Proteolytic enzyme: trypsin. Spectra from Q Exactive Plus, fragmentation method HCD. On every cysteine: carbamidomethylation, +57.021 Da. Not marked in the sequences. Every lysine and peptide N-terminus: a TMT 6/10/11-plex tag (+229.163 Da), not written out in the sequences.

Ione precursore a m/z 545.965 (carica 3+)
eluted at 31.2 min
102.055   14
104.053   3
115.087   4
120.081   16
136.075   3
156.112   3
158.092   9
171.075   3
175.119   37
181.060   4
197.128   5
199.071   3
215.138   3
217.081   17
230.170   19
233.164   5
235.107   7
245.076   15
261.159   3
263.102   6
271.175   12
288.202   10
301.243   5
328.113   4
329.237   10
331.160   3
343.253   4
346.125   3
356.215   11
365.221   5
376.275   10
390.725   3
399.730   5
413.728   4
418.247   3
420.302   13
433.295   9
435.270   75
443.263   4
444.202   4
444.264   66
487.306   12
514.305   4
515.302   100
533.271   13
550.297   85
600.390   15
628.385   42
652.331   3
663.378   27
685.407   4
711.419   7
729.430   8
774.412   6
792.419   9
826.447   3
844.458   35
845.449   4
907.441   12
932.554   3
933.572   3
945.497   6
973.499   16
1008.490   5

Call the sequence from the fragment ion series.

The 3+ precursor at m/z 545.965 corresponds to a neutral mass of 1634.873 Da.

Beginning at water plus a proton (19.018), read the y ions from the C-terminus:
y1 175.119: +156.101 = R
y2 288.202: +113.083 = L/I
y3 435.270: +147.068 = F
y4 550.297: +115.027 = tentatively D
y5 663.378: +113.081 = L/I
y6 792.419: +129.041 = E
y7 907.441: +115.022 = D
y8 1008.490: +101.049 = T
Last y ion to MH+: 627.39 = a stretch of undetermined residues

b series read N-terminus first; origin at a proton (1.007):
b1 329.237: +328.230 = V with the terminal +229.16
b2 444.264: +115.027 = D
b3 515.302: +71.038 = A
b4 628.385: +113.083 = L/I
b5 729.430: +101.045 = T
b6 844.458: +115.028 = D
b7 973.499: +129.041 = E

The steps fix VDALTDEL[gap 115.027]FLR, where a mass stands for residues that they leave open. L stands for leucine or isoleucine, which have the same mass.

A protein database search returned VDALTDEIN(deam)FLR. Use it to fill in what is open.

115.027 Da is N(deam), whose residues add up to 115.027.
Calculated mass 1634.872 Da; observed 1634.873 Da.

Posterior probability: 85%
Also possible: VDALTDELN(deam)FLR (10%)
Explained peaks for the leading candidate:
- y1+, 175.119
- y2+, 288.202
- y3+, 435.270
- y4+, 550.297
- y5+, 663.378
- y6+, 792.419
- y7+, 907.441
- y8+, 1008.490
- b1+, 329.237
- b2+, 444.264
- b3+, 515.302
- b4+, 628.385
- b5+, 729.430
- b6+, 844.458
- b7+, 973.499
- y1-NH3+, 158.092
- y2-NH3+, 271.175
- y3-NH3+, 418.247
- y4-NH3+, 533.271
- y6-H2O+, 774.412
- b5-H2O+, 711.419
- b6-H2O+, 826.447
- a1+, 301.243
- a3+, 487.306
- a4+, 600.390
- int(LT-H2O), 197.128
- int(TD-H2O), 199.071
- int(LT), 215.138
- int(TD), 217.081
- int(FL-CO), 233.164
- int(N(deam)F-CO), 235.107
- int(DE), 245.076
- int(FL), 261.159
- int(N(deam)F), 263.102
- int(TDE-H2O), 328.113
- int(TDE), 346.125
- Imm-E, 102.055
- Imm-F, 120.081
- cleaved tag, 230.170